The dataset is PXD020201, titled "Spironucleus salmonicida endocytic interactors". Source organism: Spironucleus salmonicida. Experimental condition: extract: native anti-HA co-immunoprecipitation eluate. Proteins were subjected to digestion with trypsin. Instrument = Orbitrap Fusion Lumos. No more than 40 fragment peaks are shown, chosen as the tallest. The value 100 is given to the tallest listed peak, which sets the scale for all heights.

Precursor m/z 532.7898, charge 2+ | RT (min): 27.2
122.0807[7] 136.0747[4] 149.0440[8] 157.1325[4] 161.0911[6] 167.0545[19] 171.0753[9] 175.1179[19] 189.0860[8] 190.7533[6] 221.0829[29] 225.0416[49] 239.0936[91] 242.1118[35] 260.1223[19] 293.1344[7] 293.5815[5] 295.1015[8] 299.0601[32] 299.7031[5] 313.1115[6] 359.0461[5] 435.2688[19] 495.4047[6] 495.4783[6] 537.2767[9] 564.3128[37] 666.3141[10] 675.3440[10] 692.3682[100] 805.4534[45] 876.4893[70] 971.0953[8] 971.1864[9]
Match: TSAIQEFIR
Confidence: very high, 99%
Could also be: none
Modified residues: none; Theoretical neutral mass: 1063.5662 Da; Matched intensity: 53%; Bond coverage: 6 of 8; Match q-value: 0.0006; From protein: Polyadenylate-binding protein (SS50377_18311, V6LBX8); Position in protein: 238-246; Species: Spironucleus salmonicida; Observed mass: 1063.565 Da; Order taken from the database: T1-S2, F7-I8
Annotation: 161.0911: a(2); 171.0753: b(2)-H2O; 175.1179: y(1); 189.0860: b(2); 242.1118: b(3)-H2O; 260.1223: b(3); 435.2688: y(3); 564.3128: y(4); 675.3440: y(5)-NH3; 692.3682: y(5); 805.4534: y(6); 876.4893: y(7)